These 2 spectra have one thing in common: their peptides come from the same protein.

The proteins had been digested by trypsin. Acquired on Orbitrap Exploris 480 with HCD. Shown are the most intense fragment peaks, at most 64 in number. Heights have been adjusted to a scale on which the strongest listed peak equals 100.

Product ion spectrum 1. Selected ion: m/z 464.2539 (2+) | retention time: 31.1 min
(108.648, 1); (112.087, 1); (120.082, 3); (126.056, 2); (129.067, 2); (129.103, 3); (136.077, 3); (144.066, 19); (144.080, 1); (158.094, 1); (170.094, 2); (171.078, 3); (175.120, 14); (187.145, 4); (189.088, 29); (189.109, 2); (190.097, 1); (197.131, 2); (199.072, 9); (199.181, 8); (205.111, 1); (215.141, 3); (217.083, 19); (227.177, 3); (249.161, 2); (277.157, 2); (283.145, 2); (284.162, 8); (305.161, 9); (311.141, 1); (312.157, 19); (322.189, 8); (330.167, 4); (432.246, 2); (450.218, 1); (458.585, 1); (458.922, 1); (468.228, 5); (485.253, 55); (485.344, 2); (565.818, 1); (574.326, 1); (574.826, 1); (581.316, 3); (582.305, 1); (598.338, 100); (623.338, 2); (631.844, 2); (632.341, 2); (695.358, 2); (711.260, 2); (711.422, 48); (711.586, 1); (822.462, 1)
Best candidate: DTILYFR, probability 0.99
Fragment matches:
y1 175.120
y2 322.189
y3 485.253
y4 598.338
y5 711.422
b2 217.083
b3 330.167
y1-NH3 158.094
y2-NH3 305.161
y3-NH3 468.228
y4-NH3 581.316
b2-H2O 199.072
b3-H2O 312.157
a2 189.088
int TI-CO 187.145
int TI-H2O 197.131
int IL-CO 199.181
int TI 215.141
int IL 227.177
int LY-CO 249.161
int LY 277.157
int YF-CO 283.145
int YF 311.141
immonium R-NH3 112.087
immonium F 120.082
immonium Y 136.077

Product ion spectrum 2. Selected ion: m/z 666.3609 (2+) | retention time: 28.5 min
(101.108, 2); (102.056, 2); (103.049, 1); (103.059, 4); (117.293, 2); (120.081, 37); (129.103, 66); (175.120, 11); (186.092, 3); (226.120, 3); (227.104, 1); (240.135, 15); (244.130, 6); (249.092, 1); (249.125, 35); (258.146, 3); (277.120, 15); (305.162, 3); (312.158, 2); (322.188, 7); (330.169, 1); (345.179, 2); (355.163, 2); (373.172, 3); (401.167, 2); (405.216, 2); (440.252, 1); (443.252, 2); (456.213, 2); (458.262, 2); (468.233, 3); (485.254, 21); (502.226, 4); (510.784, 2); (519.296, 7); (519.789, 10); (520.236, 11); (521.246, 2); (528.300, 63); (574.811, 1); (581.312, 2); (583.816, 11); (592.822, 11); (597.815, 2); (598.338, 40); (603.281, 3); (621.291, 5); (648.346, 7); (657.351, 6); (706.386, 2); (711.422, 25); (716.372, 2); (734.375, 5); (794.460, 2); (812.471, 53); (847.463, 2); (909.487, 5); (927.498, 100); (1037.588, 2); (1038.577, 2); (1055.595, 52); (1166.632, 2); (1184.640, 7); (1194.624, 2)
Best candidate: FEKDTILYFR, probability 0.99
Fragment matches:
y1 175.120
y2 322.188
y3 485.254
y4 598.338
y5 711.422
y6 812.471
y7 927.498
y8 1055.595
y8²⁺ 528.300
y9 1184.640
y9²⁺ 592.822
b2 277.120
b3 405.216
b5 621.291
b6 734.375
b7 847.463
y2-NH3 305.162
y4-NH3 581.312
y6-H2O 794.460
y7-H2O 909.487
y8-H2O 1037.588
y8-NH3 1038.577
y8-H2O²⁺ 519.296
y8-NH3²⁺ 519.789
y9-H2O 1166.632
y9-H2O²⁺ 583.816
b5-H2O 603.281
b6-H2O 716.372
a2 249.125
parent-H2O²⁺ 657.351
int EK-H2O 240.135
int KD 244.130
int EK 258.146
int DTI-H2O 312.158
int DTI 330.169
int KDT 345.179
int EKD-H2O 355.163
int EKD 373.172
int DTIL 443.252
int KDTI 458.262
immonium K 101.108
immonium E 102.056
immonium F 120.081

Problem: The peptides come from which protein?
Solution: Rubrerythrin (C3Y92_00590, A0A4P6HGD8, Solidesulfovibrio carbinolicus).

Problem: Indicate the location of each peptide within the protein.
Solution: FEKDTILYFR (115-124), DTILYFR (118-124).

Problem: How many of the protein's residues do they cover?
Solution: covered=10; length=163 residues; coverage=6%